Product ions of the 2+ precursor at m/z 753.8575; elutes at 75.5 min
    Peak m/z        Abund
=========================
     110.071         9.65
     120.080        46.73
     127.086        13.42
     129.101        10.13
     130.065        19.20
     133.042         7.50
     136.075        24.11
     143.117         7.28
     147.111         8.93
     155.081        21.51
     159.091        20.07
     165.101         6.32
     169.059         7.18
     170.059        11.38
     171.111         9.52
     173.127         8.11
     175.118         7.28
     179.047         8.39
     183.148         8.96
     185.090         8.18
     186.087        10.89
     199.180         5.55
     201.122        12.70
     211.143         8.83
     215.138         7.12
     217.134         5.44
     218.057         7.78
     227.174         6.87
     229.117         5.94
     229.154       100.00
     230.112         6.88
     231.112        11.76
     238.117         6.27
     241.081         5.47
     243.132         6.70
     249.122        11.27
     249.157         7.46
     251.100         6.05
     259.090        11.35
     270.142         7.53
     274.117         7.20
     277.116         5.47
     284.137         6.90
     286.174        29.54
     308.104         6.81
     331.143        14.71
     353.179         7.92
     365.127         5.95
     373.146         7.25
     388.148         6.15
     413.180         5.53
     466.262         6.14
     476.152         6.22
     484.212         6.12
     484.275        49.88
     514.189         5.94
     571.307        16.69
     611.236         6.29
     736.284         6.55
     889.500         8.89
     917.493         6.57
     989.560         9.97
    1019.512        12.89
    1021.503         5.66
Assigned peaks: y2 (229.154), y3 (286.174), y5 (484.275), y6 (571.307), b2 (259.090), b6 (736.284), y2-18 (211.143), y5-18 (466.262), b2-18 (241.081), b3-18 (388.148), internal C[Carbamidomethyl]GL (331.143), internal PTGP (353.179), internal FC[Carbamidomethyl]G (365.127), imm F (120.080), imm C(cam) (133.042)
Proposed sequence: EEFC[Carbamidomethyl]GLLSSPTGPL
Confidence in the match: very likely
Modified residues: carbamidomethylation on C4
Monoisotopic mass: 1505.7072 Da
Precursor mass error: -4.5 ppm
Explained intensity: 42%
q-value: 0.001
Protein match: IgGFc-binding protein (FCGBP, Q9Y6R7)
Neutral mass: 1505.700 Da
Order not shown by the fragments: F3-L6, L7-S8, P10-T11, P13-L14

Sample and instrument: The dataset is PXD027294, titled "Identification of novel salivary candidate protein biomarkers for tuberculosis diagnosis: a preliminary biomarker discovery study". In terms of species, the sample is from Homo sapiens. Saliva from people presenting with symptoms suggestive of tuberculosis was profiled by label-free shotgun proteomics to find candidate diagnostic protein biomarkers. Eleven confirmed TB cases were age-matched with eleven patients with other respiratory diseases, and pooled TB and non-TB samples were also run. Conditions of this sample: material: saliva. Proteins were proteolysed with trypsin. Fragmentation: HCD; instrument: Q Exactive.